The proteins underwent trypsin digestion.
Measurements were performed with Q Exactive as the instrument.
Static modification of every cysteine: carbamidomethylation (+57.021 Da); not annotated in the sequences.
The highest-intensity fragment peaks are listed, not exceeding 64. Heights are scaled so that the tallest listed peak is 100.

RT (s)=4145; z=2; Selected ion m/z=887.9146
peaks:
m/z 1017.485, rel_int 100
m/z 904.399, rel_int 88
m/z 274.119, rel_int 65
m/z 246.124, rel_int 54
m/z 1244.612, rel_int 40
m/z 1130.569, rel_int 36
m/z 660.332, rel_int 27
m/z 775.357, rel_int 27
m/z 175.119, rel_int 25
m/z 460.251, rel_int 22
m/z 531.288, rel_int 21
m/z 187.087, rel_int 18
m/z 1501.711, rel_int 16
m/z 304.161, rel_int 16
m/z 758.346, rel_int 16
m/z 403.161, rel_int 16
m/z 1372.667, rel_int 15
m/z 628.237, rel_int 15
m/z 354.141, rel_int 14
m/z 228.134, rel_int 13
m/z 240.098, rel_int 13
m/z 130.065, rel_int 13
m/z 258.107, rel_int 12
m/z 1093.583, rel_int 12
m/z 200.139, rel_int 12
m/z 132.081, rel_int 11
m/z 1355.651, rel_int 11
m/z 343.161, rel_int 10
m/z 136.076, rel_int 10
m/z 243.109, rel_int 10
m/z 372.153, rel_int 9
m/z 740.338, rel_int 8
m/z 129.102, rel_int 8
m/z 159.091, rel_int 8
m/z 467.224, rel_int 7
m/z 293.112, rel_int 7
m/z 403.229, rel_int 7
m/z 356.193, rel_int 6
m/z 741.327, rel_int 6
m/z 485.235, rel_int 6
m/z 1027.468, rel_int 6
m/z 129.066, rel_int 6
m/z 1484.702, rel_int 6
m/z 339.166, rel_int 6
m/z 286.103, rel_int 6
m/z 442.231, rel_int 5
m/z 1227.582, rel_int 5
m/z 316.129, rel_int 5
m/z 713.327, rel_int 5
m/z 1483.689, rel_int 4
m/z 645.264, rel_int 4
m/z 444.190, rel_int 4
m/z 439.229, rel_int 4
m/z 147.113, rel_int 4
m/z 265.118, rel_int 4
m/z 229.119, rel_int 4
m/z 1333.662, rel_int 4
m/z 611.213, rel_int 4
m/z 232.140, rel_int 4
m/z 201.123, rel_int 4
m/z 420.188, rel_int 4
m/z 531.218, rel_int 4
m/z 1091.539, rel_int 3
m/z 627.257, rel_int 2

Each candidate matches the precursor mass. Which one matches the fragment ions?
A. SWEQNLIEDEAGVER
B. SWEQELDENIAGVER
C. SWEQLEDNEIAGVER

Choice A (SWEQNLIEDEAGVER). How many b and y ions match? 18 for A, 11 for B and 11 for C.

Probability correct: 99%
Annotated peaks: 129.066 AG internal, 159.091 imm W, 175.119 y1, 200.139 NL-28 internal, 201.123 VE-28 internal, 228.134 NL internal, 229.119 VE internal, 240.098 EQ-18 internal, 243.109 QN internal, 246.124 a2, 258.107 EQ internal, 274.119 b2, 304.161 y2, 316.129 WE internal, 354.141 EQN-18 internal, 356.193 QNL internal, 372.153 EQN internal, 403.161 b3, 403.229 y3, 444.190 y8-17^2, 460.251 y4, 485.235 EQNL internal, 531.218 b4, 531.288 y5, 627.257 b5-18, 628.237 b5-17, 645.264 b5, 660.332 y6, 740.338 b6-18, 741.327 b6-17, 758.346 b6, 775.357 y7, 904.399 y8, 1017.485 y9, 1130.569 y10, 1227.582 y11-17, 1244.612 y11, 1355.651 y12-17, 1372.667 y12, 1483.689 y13-18, 1484.702 y13-18+i, 1501.711 y13